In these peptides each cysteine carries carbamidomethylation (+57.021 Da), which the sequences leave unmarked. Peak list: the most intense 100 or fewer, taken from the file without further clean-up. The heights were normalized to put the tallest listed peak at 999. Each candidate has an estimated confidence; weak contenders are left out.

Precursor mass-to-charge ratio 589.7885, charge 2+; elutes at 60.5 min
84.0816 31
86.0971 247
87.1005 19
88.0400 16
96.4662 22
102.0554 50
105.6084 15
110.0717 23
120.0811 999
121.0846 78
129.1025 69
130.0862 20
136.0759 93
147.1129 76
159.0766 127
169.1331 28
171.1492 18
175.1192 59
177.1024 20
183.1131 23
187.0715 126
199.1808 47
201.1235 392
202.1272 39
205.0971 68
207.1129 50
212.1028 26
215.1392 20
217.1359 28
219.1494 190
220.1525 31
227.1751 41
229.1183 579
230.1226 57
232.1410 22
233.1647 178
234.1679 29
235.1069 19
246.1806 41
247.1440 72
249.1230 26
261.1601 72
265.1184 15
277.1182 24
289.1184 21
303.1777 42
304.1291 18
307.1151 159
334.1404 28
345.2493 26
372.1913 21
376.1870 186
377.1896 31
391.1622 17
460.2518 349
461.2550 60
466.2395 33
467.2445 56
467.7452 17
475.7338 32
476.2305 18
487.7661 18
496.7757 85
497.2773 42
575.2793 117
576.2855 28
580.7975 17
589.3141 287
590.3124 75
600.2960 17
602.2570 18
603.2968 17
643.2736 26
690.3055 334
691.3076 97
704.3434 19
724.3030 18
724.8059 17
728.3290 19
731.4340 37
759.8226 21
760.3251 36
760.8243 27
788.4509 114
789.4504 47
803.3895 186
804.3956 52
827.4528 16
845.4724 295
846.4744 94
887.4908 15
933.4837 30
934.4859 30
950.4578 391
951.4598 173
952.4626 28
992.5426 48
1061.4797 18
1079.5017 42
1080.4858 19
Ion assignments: y1+ +R at 175.1192, y4+ +PTS at 460.2518, y5+ +D at 575.2793, y6+ +D at 690.3055, y7+ +I at 803.3895, y8+ +F at 950.4578, y8++ at 475.7338, y9+ +E at 1079.5017, b2+ +VE at 229.1183, b3+ +F at 376.1870, a2+ at 201.1235, internal-FI-CO at 233.1647, internal-EF-CO at 249.1230, internal-FI at 261.1601, internal-EF at 277.1182, Imm-L/I at 86.0971, Imm-D at 88.0400, Imm-E at 102.0554, Imm-F at 120.0811, Imm-L/I iso1 at 87.1005, Imm-F iso1 at 121.0846, a2+ iso1 at 202.1272, b2+ iso1 at 230.1226, internal-FI-CO iso1 at 234.1679, b3+ iso1 at 377.1896, y4+ iso1 at 461.2550, y5+ iso1 at 576.2855, y6+ iso1 at 691.3076, y7+ iso1 at 804.3956, y8+ iso1 at 951.4598, y8+ iso2 at 952.4626
Top hit: VEFIDDPTSR
Probability correct: 99%
Monoisotopic mass: 1177.5615 Da
Error: +0.8 ppm
Matched intensity: 60%
Cleavages seen: 7 of 9
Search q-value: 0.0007
Protein: Small ribosomal subunit protein eS28 (rps-28, A6YNJ5)
Residues: 28-37
Species: Pristionchus pacificus
Observed mass: 1177.562 Da
Stretches of unproven order: P7-S9

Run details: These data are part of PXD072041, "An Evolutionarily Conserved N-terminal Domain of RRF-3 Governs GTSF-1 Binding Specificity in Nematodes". Species listed for the study: Caenorhabditis briggsae and Pristionchus pacificus. Sample conditions: material: whole animals (gravid adults); genotype: wild type; treatment: IgG control (rabbit IgG); time: adult; extract: immunoprecipitation. Peptides were generated by digestion with trypsin. The measurements used Q Exactive Plus as the mass spectrometer and HCD for fragmentation.